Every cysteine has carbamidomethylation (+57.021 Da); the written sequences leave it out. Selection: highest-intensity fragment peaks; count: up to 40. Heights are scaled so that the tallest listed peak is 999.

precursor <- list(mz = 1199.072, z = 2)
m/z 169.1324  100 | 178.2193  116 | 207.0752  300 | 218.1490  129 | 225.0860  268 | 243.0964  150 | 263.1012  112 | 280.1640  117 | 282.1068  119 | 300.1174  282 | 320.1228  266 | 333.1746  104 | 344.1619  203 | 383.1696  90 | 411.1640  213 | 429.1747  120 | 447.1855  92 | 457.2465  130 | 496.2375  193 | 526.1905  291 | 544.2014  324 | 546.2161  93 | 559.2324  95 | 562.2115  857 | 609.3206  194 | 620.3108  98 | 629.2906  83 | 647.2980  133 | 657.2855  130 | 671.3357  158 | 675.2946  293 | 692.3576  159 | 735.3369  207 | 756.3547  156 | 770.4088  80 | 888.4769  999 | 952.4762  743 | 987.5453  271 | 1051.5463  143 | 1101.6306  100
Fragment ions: 218.1490 (y2+) | 333.1746 (y3+) | 496.2375 (y4+) | 609.3206 (y5+) | 756.3547 (y6+) | 952.4762 (y8+) | 1051.5463 (y9+) | 243.0964 (b2+) | 300.1174 (b3+) | 447.1855 (b4+) | 562.2115 (b5+) | 675.2946 (b6+) | 692.3576 (y6-CH4SO+) | 888.4769 (y8-CH4SO+) | 987.5453 (y9-CH4SO+) | 225.0860 (b2-H2O+) | 282.1068 (b3-H2O+) | 429.1747 (b4-H2O+) | 544.2014 (b5-H2O+) | 657.2855 (b6-H2O+) | 647.2980 (a6+) | 263.1012 (int. FD) | 320.1228 (int. GFD) | 344.1619 (int. PVM(+15.99)) | 457.2465 (int. PVM(+15.99)L) | 620.3108 (int. PVM(+15.99)LY) | 735.3369 (int. PVM(+15.99)LYD)
First choice: (+42.01)-EAGFDIIDGDSAIVPVM(+15.99)LYDAK (85%) / something unlisted (15%)
Modifications: acetylation on the N-terminus and oxidation on M17
Share of listed intensity explained: 79%
Bonds covered: 12 of 21
Protein match: 2-amino-3-ketobutyrate coenzyme A ligase (kbl, A5FM40)
Residues: 315-336
Taxon: Flavobacterium johnsoniae
Precursor neutral mass: 2396.129 Da
Order not fixed by the main ion series: E1-A2, I7-I13, P15-V16, A21-K22

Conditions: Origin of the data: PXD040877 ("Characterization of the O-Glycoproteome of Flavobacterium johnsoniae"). The specimen is from Flavobacterium johnsoniae UW101. Sample conditions: strain: UW101; material: soluble fraction; extract: SDS-PAGE gel bands, trypsin digest. Enzymatic digestion was performed using trypsin. The mass spectrometer used for acquisition was Orbitrap Fusion Lumos.